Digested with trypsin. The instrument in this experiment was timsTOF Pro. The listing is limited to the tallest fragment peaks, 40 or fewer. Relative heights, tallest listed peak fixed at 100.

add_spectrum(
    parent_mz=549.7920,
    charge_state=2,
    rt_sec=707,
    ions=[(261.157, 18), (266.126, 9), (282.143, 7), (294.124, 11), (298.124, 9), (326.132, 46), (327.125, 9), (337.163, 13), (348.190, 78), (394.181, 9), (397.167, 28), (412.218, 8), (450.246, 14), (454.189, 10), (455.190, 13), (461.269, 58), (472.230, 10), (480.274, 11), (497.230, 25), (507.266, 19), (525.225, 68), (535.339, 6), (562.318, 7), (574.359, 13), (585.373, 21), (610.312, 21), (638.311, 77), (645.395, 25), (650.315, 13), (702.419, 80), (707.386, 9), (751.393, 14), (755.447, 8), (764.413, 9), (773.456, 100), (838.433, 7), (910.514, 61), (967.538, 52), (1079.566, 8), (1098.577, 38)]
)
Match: MGHAGAIISGGK (prob. 0.80); else MGHAGALISGGK (prob. 0.20)
Mass alone cannot separate the I and L versions.
Neutral mass: 1097.569 Da
Matched peaks (best match): 773.456 is y9; 702.419 is y8; 348.190 is y4; 638.311 is b7; 525.225 is b6; 910.514 is y10; 461.269 is y5; 967.538 is y11; 326.132 is b3; 1098.577 is p; 397.167 is b4; 645.395 is y7; 497.230 is a6; 610.312 is a7; 261.157 is y3; 751.393 is b8; 337.163 is int HAGA; 574.359 is y6; 454.189 is b5; 266.126 is int GHA; 755.447 is y9-18; 838.433 is b9